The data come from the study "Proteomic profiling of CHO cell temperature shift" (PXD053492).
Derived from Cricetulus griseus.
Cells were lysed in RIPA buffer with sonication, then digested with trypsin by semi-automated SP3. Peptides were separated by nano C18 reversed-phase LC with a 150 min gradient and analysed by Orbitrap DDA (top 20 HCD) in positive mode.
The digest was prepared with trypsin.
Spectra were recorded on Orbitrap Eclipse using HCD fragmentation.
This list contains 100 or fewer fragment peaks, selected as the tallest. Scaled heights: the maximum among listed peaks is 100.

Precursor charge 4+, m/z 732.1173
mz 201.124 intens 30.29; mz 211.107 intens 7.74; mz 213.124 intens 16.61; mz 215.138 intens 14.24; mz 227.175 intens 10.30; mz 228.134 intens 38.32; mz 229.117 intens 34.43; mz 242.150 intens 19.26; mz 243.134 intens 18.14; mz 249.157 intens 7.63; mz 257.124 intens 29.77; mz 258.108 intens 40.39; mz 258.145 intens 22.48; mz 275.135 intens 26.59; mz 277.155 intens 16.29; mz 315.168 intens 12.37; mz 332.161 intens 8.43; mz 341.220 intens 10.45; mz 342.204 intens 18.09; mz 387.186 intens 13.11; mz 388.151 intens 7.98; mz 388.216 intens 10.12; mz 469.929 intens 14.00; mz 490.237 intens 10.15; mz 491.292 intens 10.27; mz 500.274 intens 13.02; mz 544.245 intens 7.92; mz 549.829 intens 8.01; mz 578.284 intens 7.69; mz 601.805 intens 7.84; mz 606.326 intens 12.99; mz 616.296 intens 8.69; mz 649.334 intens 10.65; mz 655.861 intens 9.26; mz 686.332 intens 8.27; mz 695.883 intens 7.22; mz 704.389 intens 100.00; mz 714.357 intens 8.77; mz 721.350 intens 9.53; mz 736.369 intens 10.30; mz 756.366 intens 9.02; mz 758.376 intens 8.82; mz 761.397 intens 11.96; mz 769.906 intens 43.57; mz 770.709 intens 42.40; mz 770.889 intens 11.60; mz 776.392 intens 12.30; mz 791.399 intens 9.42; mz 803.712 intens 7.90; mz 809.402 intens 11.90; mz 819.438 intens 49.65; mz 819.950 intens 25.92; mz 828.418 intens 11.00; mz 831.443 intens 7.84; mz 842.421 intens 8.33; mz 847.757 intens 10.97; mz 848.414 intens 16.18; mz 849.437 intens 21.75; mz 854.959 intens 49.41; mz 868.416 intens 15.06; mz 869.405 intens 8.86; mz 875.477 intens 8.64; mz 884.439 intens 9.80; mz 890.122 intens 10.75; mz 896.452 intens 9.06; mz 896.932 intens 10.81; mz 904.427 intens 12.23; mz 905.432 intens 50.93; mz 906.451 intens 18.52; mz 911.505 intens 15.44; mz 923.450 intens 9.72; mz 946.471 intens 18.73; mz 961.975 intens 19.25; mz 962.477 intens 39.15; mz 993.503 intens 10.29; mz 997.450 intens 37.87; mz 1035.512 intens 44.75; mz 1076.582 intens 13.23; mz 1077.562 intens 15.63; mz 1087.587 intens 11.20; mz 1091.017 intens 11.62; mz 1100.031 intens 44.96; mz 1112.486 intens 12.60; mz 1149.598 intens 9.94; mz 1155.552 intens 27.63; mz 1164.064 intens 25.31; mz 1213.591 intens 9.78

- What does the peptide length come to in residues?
  The peptide has 25 residues.

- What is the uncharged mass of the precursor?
  2924.440 Da, i.e. (m/z − 1.00728) × 4.

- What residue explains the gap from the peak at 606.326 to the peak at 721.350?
  Subtraction gives 115.024, which matches the residue mass of aspartate (D) (115.027).

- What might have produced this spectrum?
  SAVELVQEFLNDLNKLDEFDDSTRK (prob. 99%)

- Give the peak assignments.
  905.432 y15 2+ | 1100.031 y18 2+ | 1035.512 y17 2+ | 962.477 y16 2+ iso1 | 997.450 y8 | 1155.552 y19-NH3 2+ | 1164.064 y19 2+ | 258.145 b3 | 961.975 y16 2+ | 342.204 internal VEL | 848.414 y14 2+ | 868.416 y7 | 387.186 b4 | 500.274 b5 | 606.326 y5 | 1112.486 y9 | 809.402 y20 3+ | 1091.017 y18-H2O 2+ | 896.932 y15-NH3 2+ | 890.122 y22 3+ | 341.220 internal LVQ | 491.292 y4 | 490.237 y8-H2O 2+ | 1213.591 y20 2+ | 721.350 y6 | 842.421 b15-NH3 2+

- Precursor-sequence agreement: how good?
  Calculated m/z 732.1174 implies an error of -0.1 ppm.

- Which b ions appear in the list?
  b3, b4 and b5.